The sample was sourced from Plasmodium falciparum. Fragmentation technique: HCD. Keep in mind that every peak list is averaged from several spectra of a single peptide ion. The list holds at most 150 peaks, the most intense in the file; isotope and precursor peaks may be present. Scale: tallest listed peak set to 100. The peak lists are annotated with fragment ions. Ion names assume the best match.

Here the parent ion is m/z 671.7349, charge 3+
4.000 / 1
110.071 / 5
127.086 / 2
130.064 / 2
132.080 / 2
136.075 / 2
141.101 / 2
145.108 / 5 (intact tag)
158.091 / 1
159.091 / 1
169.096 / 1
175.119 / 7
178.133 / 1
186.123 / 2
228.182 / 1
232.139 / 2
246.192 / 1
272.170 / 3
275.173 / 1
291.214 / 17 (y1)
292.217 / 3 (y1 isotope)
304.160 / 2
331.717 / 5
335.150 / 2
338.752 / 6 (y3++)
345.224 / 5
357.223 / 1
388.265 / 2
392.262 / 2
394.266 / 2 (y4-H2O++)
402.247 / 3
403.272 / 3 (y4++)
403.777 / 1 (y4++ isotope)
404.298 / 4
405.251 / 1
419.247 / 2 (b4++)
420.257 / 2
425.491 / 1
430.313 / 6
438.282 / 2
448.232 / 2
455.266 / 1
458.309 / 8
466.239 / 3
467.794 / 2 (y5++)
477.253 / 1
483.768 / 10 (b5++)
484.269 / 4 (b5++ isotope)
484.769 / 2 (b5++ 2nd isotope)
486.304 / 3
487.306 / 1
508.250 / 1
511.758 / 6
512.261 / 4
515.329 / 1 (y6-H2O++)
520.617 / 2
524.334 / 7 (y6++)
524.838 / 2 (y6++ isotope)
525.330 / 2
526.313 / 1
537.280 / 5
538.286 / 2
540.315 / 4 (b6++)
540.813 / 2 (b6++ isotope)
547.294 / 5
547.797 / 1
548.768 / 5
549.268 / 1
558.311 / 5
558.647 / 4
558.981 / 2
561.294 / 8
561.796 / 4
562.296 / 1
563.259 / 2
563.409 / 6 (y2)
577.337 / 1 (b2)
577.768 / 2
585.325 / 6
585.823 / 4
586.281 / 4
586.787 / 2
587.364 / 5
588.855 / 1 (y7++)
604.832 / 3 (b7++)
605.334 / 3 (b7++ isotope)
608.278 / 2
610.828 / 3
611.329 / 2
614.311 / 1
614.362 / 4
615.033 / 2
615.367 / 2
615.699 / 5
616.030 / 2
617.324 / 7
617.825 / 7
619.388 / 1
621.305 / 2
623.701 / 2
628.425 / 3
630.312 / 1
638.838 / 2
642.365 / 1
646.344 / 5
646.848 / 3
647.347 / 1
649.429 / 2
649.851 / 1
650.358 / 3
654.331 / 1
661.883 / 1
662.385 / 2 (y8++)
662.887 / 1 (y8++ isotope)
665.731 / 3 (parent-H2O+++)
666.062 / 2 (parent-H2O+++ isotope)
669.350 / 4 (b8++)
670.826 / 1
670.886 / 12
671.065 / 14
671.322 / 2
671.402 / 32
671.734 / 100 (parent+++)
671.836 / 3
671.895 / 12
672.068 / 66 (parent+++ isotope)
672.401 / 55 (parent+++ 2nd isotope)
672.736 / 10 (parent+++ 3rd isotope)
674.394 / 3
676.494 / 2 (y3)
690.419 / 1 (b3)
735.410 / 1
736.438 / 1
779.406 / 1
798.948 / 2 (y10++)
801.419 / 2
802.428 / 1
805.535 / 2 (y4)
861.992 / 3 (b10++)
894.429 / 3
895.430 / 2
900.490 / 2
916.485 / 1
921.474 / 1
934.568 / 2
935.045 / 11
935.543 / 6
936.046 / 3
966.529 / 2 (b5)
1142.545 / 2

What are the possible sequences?
(itraq4)-K(itraq4)C(cam)IFELEELK(itraq4)K(itraq4) 99%

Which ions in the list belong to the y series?
y1, y2, y3, y4, y5, y6, y7, y8 and y10.

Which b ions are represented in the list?
b2, b3, b4, b5, b6, b7, b8 and b10.